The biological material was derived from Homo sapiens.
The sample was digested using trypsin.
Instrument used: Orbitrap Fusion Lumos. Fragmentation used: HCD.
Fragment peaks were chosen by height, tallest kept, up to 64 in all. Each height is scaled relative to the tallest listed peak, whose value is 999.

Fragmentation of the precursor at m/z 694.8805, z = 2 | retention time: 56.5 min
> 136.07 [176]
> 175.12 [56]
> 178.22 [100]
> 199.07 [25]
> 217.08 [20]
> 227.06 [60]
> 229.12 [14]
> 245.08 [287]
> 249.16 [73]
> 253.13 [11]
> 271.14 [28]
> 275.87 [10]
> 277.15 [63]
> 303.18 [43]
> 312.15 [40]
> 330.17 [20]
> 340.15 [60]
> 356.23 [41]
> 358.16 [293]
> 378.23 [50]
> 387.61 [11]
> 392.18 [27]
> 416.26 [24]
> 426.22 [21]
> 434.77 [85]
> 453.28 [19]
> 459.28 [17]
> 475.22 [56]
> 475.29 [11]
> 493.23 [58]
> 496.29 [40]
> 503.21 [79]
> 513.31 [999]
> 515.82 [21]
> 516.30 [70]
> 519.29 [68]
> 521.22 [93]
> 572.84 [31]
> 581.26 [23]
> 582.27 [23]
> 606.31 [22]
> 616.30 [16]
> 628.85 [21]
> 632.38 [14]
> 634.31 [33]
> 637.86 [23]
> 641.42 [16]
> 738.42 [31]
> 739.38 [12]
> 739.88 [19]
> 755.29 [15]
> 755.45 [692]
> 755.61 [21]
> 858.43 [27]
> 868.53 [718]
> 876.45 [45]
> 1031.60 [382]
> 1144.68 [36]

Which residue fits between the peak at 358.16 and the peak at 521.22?
Spacing 163.06 -> tyrosine (Y), residue mass 163.06.

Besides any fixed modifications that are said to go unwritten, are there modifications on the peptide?
Yes. What should be reported: a diglycine remnant of ubiquitin on K6.

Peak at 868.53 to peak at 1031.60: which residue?
The residue matching the gap of 163.07 is tyrosine (Y), residue mass 163.06.

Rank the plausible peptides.
EDLYLK[GG]PIQR
Estimated confidence: 99%
Could also be: none

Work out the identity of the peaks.
- y1, 175.12
- y2, 303.18
- y3, 416.26
- y4, 513.31
- y5, 755.45
- y5²⁺, 378.23
- y6, 868.53
- y6²⁺, 434.77
- y7, 1031.60
- y7²⁺, 516.30
- y8, 1144.68
- y8²⁺, 572.84
- b2, 245.08
- b3, 358.16
- b4, 521.22
- b5, 634.31
- b6, 876.45
- y4-NH3, 496.29
- y5-NH3, 738.42
- b2-H2O, 227.06
- b3-H2O, 340.15
- b4-H2O, 503.21
- b5-H2O, 616.30
- b6-H2O, 858.43
- a2, 217.08
- a3, 330.17
- a4, 493.23
- a5, 606.31
- int DL, 229.12
- int LY-CO, 249.16
- int LY, 277.15
- int LK[GG], 356.23
- int DLY, 392.18
- int LK[GG]P, 453.28
- int YLK[GG], 519.29
- imm Y, 136.07

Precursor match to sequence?
Calculation gives m/z 694.8803, hence an error of +0.3 ppm.

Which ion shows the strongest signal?
m/z 513.31 corresponds to y4, i.e. the last 4 residues (PIQR), charge 1+.

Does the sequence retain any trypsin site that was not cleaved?
Zero.

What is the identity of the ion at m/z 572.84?
m/z 572.84 is due to y8²⁺, that is, the last 8 residues (LYLKPIQR), charge 2+.